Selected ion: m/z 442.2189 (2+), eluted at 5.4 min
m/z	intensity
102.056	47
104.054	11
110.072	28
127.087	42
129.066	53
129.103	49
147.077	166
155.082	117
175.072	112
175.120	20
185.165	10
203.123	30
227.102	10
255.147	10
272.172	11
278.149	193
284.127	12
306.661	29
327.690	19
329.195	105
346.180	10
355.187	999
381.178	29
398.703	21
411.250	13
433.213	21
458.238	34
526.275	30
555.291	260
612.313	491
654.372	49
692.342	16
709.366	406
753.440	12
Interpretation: SSPGPEGPR
Probability: 99%
PTMs: none
Formula: C36H58N12O14
Theoretical neutral mass: 882.4195 Da
Precursor mass error: +4.2 ppm
Explained intensity: 91%
Bonds covered: 8 of 8
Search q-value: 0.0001
Residues whose order the peaks leave open: none
Explained peaks: 102.056: imm E, 127.087: int PG-28, 147.077: a2, 155.082: int PG, 175.072: b2, 175.120: y1, 227.102: int PE, 255.147: y2-17, 272.172: y2, 278.149: y5^2, 284.127: int GPE, 306.661: y6^2, 329.195: y3, 346.180: y7-18^2, 355.187: y7^2, 381.178: int PGPE, 398.703: y8^2, 433.213: prec-18^2, 458.238: y4, 555.291: y5, 612.313: y6, 692.342: y7-17, 709.366: y7

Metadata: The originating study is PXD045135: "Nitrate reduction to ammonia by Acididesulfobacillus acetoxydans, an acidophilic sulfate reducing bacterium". The sample was obtained from Acididesulfobacillus acetoxydans. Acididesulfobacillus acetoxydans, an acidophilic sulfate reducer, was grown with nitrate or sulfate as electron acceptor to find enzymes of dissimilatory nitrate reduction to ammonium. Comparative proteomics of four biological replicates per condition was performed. Sample details: strain: DSM 29876; material: cells; medium: anoxic basal medium with glycerol and yeast extract; time: mid-exponential phase; treatment: sulfate as electron acceptor (20 mM sulfate). The peptides come from proteins digested with trypsin. Instrument = Orbitrap Exploris 480; fragmentation = HCD.